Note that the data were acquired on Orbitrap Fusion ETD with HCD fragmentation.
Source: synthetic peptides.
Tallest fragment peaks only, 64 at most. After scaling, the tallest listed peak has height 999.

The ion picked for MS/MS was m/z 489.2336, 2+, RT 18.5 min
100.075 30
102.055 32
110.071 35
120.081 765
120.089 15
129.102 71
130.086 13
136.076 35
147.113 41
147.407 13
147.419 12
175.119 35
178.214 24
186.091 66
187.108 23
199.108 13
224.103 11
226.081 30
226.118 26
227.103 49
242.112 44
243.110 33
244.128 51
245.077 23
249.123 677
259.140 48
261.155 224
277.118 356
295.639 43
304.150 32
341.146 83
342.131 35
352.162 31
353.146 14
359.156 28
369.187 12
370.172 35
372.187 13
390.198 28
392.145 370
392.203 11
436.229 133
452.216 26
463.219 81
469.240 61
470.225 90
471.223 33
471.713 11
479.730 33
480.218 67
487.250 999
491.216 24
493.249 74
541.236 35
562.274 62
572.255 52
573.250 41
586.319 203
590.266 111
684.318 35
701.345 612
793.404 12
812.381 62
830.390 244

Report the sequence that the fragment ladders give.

Converting the precursor at m/z 489.2336 (2+) to neutral mass gives 976.453 Da.

y series | from C-terminus | start H2O + H+ (19.018):
y1 147.113: +128.095 = K
y2 261.155: +114.042 = N
y3 390.198: +129.043 = E
y4 487.250: +97.052 = P
y5 586.319: +99.069 = V
y6 701.345: +115.026 = D
y7 830.390: +129.045 = E
From the last y ion to the whole peptide (MH+): 147.07 = F

From the N-terminus, the b series, with one proton (1.007) as its origin:
b2 277.118: +276.111 = a gap that may be E + F (this step gives no order)
b3 392.145: +115.027 = D
b4 491.216: +99.071 = V

The match is FEDVPENK (calculated mass 976.450 Da).

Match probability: 0.99
Fragment ions: 147.11 is y1, 261.16 is y2, 390.20 is y3, 487.25 is y4, 244.13 is y4^2, 586.32 is y5, 701.35 is y6, 830.39 is y7, 277.12 is b2, 392.15 is b3, 491.22 is b4, 129.10 is y1-H2O, 130.09 is y1-NH3, 372.19 is y3-H2O, 469.24 is y4-H2O, 470.23 is y4-NH3, 684.32 is y6-NH3, 812.38 is y7-H2O, 249.12 is a2, 463.22 is a4, 199.11 is PE-CO internal, 227.10 is PE internal, 245.08 is ED internal, 341.15 is PEN internal, 102.06 is imm E, 120.08 is imm F, 471.22 is y4-NH3 M+1